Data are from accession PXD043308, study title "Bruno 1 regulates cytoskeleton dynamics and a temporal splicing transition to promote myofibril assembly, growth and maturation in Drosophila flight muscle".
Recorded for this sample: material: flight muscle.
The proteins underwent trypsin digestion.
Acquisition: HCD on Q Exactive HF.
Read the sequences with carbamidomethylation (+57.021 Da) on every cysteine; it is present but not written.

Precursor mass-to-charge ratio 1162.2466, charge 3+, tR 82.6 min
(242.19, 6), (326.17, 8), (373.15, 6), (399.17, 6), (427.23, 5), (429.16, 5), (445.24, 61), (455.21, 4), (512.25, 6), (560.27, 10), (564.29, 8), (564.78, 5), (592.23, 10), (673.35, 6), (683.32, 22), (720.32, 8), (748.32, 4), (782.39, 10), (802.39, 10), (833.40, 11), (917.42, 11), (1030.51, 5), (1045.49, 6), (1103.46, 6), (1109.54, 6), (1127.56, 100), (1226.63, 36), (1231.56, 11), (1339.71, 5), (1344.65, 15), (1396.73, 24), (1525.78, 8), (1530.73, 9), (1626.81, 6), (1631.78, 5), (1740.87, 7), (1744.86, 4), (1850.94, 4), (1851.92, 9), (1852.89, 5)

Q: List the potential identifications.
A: IKPDSEYPDWLWTLNTEGIVPLDELDPNSK
Posterior probability: 99%
Other candidates: nothing close

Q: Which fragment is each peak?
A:
m/z 242.19: b2
m/z 326.17: internal PLD
m/z 399.17: internal PDW
m/z 427.23: y4-H2O
m/z 429.16: internal PDSE
m/z 445.24: y4
m/z 455.21: internal PLDE
m/z 512.25: internal PDWL
m/z 560.27: y5
m/z 592.23: internal PDSEY
m/z 673.35: y6
m/z 683.32: internal PLDELD
m/z 802.39: y7
m/z 833.40: b7
m/z 917.42: y8
m/z 1030.51: y9
m/z 1045.49: b9
m/z 1109.54: y10-H2O
m/z 1127.56: y10
m/z 1226.63: y11
m/z 1231.56: b10
m/z 1339.71: y12
m/z 1344.65: b11
m/z 1396.73: y13
m/z 1525.78: y14
m/z 1530.73: b12
m/z 1626.81: y15
m/z 1631.78: b13
m/z 1740.87: y16
m/z 1744.86: b14

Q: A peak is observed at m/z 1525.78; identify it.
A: m/z 1525.78, ion y14, the last 14 residues (EGIVPLDELDPNSK), charge 1+.

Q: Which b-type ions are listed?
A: b2, b7, b9, b10, b11, b12, b13 and b14.

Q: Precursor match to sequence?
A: A theoretical m/z of 1162.2435 puts the error at +2.7 ppm.

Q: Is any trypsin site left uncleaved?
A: None were missed.